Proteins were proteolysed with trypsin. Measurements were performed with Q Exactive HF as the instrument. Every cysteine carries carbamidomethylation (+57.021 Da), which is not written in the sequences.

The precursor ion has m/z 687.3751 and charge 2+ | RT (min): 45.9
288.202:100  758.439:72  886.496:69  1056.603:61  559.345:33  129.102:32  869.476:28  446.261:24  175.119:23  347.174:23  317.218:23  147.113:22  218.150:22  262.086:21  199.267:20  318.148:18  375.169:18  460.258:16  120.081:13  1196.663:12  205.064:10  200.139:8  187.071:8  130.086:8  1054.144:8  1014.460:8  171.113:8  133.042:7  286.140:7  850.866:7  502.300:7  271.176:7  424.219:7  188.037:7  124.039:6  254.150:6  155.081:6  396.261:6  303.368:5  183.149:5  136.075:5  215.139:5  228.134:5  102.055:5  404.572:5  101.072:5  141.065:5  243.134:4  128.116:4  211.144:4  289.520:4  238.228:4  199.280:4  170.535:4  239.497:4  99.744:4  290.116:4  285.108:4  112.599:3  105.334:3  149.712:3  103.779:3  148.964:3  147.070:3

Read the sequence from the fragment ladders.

The precursor at m/z 687.3751, charge 2+, has a neutral mass of 1372.736 Da.

y ladder (C-terminus first), start = water + proton (19.018):
y1 147.113: +128.095 = K
y2 218.150: +71.037 = A
y3 317.218: +99.068 = V
y4 446.261: +129.043 = E
y5 559.345: +113.084 = L/I
y7 758.439: +199.094 = maybe A + Q; order not shown
y8 886.496: +128.057 = Q
y10 1056.603: +170.107 = maybe A + V, or G + L/I; order not shown
Last y -> MH+ (whole peptide): 317.14 = an open gap

Stepping through the b ions from the N-terminus, beginning from a proton (1.007):
b2 171.113: +170.106 = maybe A + V, or G + L/I; order not shown
b3 318.148: +147.035 = M(+15.99)
b4 375.169: +57.021 = G

Across the two ladders, b 375.169 to the complement of y 886.496: 113.09 = L/I

These singly charged ions give only part of the sequence: (170.106 Da)M[Oxidation]GLQ(199.094 Da)LEVAK. L stands for leucine or isoleucine, which have the same mass.

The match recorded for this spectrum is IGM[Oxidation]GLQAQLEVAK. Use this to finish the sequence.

170.106 Da is IG, whose residues add up to 170.106.
199.094 Da is AQ, whose residues add up to 199.096.
The whole peptide comes to 1372.738 Da, against 1372.736 measured.

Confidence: 99%
Matched peaks:
m/z 101.072: immonium Q
m/z 102.055: immonium E
m/z 129.102: y1-H2O
m/z 130.086: y1-NH3
m/z 147.113: y1
m/z 171.113: b2
m/z 200.139: y2-H2O
m/z 205.064: GM[Oxidation] internal
m/z 215.139: LE-CO internal
m/z 218.150: y2
m/z 243.134: LE internal
m/z 254.150: b3-CH4SO
m/z 262.086: GM[Oxidation]G internal
m/z 317.218: y3
m/z 318.148: b3
m/z 347.174: a4
m/z 375.169: b4
m/z 446.261: y4
m/z 559.345: y5
m/z 758.439: y7
m/z 869.476: y8-NH3
m/z 886.496: y8
m/z 1056.603: y10
m/z 1196.663: y12-CH4SO